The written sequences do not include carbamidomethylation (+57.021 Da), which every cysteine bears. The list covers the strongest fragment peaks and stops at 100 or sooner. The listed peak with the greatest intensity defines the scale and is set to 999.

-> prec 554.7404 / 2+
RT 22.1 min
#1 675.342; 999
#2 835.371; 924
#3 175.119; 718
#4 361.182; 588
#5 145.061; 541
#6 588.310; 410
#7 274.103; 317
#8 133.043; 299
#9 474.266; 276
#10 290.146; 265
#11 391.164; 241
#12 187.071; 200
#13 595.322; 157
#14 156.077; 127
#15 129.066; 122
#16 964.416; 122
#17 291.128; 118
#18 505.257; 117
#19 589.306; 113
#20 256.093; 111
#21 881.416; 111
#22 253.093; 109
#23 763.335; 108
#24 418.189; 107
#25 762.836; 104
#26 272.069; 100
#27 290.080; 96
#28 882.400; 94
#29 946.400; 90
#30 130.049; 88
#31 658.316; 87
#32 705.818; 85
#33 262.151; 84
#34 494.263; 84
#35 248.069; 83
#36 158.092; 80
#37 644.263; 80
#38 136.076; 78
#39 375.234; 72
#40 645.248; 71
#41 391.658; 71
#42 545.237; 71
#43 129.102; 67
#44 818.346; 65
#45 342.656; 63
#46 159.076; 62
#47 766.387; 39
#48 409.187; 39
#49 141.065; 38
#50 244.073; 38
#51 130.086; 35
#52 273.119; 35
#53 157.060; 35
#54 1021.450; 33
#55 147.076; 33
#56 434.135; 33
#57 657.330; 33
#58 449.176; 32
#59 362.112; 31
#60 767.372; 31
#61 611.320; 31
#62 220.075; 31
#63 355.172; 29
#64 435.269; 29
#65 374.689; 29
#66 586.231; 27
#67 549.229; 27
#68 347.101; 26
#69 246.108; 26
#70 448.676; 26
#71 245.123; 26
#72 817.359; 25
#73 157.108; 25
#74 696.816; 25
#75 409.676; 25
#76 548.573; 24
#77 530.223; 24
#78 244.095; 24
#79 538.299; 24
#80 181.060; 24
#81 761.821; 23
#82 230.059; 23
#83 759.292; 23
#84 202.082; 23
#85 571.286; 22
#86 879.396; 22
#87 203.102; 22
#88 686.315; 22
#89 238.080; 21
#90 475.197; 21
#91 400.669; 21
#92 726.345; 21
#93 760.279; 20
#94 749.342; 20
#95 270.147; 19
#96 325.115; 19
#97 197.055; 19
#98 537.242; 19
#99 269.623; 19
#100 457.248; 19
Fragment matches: immonium C(cam) = 133.043; b2 = 145.061; y1-H2O = 157.108; y1-NH3 = 158.092; GE-CO internal = 159.076; y1 = 175.119; GE internal = 187.071; SN internal = 202.082; CS-CO internal = 220.075; CS-H2O internal = 230.059; a3 = 246.108; CS internal = 248.069; b3-H2O = 256.093; EC-H2O internal = 272.069; y2-NH3 = 273.119; b3 = 274.103; EC internal = 290.080; y2 = 290.146; GEC internal = 347.101; y3 = 361.182; CSN internal = 362.112; y7-H2O^2 = 409.187; y7-NH3^2 = 409.676; y7^2 = 418.189; b4 = 434.135; y4 = 474.266; CSNL internal = 475.197; y5-NH3 = 571.286; y5 = 588.310; y6-H2O = 657.330; y6-NH3 = 658.316; y6 = 675.342; y7-H2O = 817.359; y7-NH3 = 818.346; y7 = 835.371; y8-H2O = 946.400; y8 = 964.416
Possible sequences:
* SGECSNLADR, probability 0.99
PTMs: only the fixed ones
Elemental formula: C41H69N15O19S
Error: +4.3 ppm
Matched intensity: 67%
Backbone bonds with an ion: 8 of 9
Source protein: Beta-crystallin B1 (CRYBB1, P53674)
Residues: 77-86
Peptide ends: one end was not made by the enzyme

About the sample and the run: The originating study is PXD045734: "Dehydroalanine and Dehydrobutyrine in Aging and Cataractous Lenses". Material from Homo sapiens was analysed. The sample: material: lens fiber cells; extract: urea-insoluble fraction; lens region: inner nucleus. Digestion was done with trypsin. Instrument = Q Exactive; fragmentation = HCD.